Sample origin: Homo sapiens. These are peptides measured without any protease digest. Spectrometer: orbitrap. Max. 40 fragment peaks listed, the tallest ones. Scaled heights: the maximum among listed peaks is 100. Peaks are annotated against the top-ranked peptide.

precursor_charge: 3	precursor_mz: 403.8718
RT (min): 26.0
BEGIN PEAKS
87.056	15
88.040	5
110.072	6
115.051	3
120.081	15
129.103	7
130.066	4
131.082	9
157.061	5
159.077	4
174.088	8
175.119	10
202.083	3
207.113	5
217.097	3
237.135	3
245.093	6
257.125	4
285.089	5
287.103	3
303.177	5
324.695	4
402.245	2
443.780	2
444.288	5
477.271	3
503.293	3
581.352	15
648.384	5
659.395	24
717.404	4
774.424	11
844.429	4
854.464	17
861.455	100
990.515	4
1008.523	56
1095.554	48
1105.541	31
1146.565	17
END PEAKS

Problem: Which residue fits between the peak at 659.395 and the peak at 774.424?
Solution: A difference of 115.029 is observed; it matches aspartate (D), residue mass 115.027.

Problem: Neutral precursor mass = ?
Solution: Evaluating 3 × (m/z − 1.00728) gives 1208.594 Da.

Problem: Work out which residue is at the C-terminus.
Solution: It is arginine (R).

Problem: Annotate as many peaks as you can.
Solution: 861.46 y7 | 1008.52 y8 | 1095.55 y9 | 659.40 y5 | 87.06 a1 | 120.08 immonium F | 774.42 y6 | 175.12 y1 | 174.09 a2 | 88.04 immonium D | 303.18 y2 | 990.52 y8-H2O | 844.43 y7-NH3 | 202.08 b2 | 503.29 y4 | 402.25 y3

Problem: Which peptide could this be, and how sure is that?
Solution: NSFSDRTVQR (0.99)

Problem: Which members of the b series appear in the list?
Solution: b2.